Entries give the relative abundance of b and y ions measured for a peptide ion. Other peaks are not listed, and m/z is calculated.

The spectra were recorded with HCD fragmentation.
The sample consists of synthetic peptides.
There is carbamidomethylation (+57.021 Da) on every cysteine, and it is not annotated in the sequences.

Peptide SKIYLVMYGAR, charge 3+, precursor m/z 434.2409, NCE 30
175.12|164 [y1]
216.13|74 [b2]
233.62|60 [y4++]
246.16|28 [y2]
299.14|23 [y5++]
303.18|500 [y3]
329.22|53 [b3]
466.24|1000 [y4]
492.28|155 [b4]
597.28|866 [y5]
605.37|371 [b5]
696.35|107 [y6]
704.43|227 [b6]
809.43|7 [y7]
835.47|34 [b7]

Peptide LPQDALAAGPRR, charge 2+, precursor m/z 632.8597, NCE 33
175.12|243 [y1]
211.14|56 [b2]
314.19|7 [y6++]
339.20|25 [b3]
370.73|9 [y7++]
406.25|748 [y8++]
428.27|18 [y3]
454.23|183 [b4]
463.76|97 [y9++]
485.29|63 [y4]
525.27|94 [b5]
527.79|123 [y10++]
545.80|20 [b11++]
556.33|71 [y5]
576.32|1000 [y11++]
627.37|118 [y6]
638.35|43 [b6]
709.39|21 [b7]
740.45|65 [y7]
780.43|14 [b8]
811.49|180 [y8]
926.52|92 [y9]
1054.58|74 [y10]
1090.60|111 [b11]
1151.63|21 [y11]

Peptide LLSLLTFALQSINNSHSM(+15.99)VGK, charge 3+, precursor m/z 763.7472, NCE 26
204.13|121 [y2]
227.18|1000 [b2]
314.21|719 [b3]
427.29|298 [b4]
537.27|203 [y5]
761.36|126 [y7]
824.91|129 [y15++]
875.43|587 [y16++]
931.98|259 [y17++]
988.52|199 [y18++]
1032.03|430 [y19++]
1189.56|157 [y11]

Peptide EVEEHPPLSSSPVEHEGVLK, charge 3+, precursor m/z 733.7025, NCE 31
147.11|262 [y1]
229.12|145 [b2]
260.20|177 [y2]
273.17|39 [y5++]
341.70|88 [y6++]
358.16|64 [b3]
359.27|15 [y3]
406.22|52 [y7++]
416.29|154 [y4]
455.75|44 [y8++]
466.23|15 [b8++]
487.20|37 [b4]
504.28|780 [y9++]
509.75|13 [b9++]
545.33|184 [y5]
547.80|163 [y10++]
591.31|46 [y11++]
624.26|343 [b5]
634.83|43 [y12++]
682.39|326 [y6]
691.37|36 [y13++]
721.32|60 [b6]
739.90|125 [y14++]
759.36|8 [b14++]
788.42|1000 [y15++]
811.43|379 [y7]
818.37|13 [b7]
827.89|26 [b15++]
856.95|79 [y16++]
892.41|36 [b16++]
910.50|206 [y8]
920.92|86 [b17++]
931.45|68 [b8]
970.46|99 [b18++]
985.99|97 [y18++]
1007.55|546 [y9]
1018.48|77 [b9]
1027.00|28 [b19++]
1035.53|27 [y19++]
1094.58|85 [y10]
1105.52|57 [b10]
1181.62|53 [y11]
1192.55|149 [b11]
1268.65|76 [y12]
1381.73|14 [y13]
1388.67|14 [b13]
1478.78|33 [y14]
1517.71|26 [b14]
1575.84|35 [y15]

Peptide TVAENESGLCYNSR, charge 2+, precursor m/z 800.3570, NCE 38
175.12|436 [y1]
201.12|1000 [b2]
272.16|339 [b3]
539.26|340 [y4]
699.29|358 [y5]
869.39|751 [y7]
956.43|939 [y8]
1085.47|415 [y9]
1399.59|579 [y12]

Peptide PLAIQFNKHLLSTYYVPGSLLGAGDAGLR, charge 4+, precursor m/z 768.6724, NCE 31
175.12|73 [y1]
211.14|78 [b2]
282.18|182 [b3]
395.27|67 [b4]
416.26|197 [y4]
531.29|63 [y5]
588.31|312 [y6]
592.33|99 [y13++]
659.35|98 [y7]
716.37|1000 [y8]
813.95|303 [b14++]
829.45|321 [y9]
895.49|374 [b15++]
945.02|715 [b16++]
1065.57|97 [b19++]
1183.64|204 [y13]

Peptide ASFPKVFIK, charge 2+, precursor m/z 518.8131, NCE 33
147.11|288 [y1]
159.08|117 [b2]
260.20|72 [y2]
306.14|9 [b3]
317.72|13 [y5++]
366.24|430 [y6++]
407.27|156 [y3]
439.78|278 [y7++]
483.29|93 [y8++]
506.33|145 [y4]
531.29|10 [b5]
630.36|92 [b6]
634.43|139 [y5]
731.48|1000 [y6]
777.43|175 [b7]
878.55|142 [y7]
890.51|30 [b8]
965.58|49 [y8]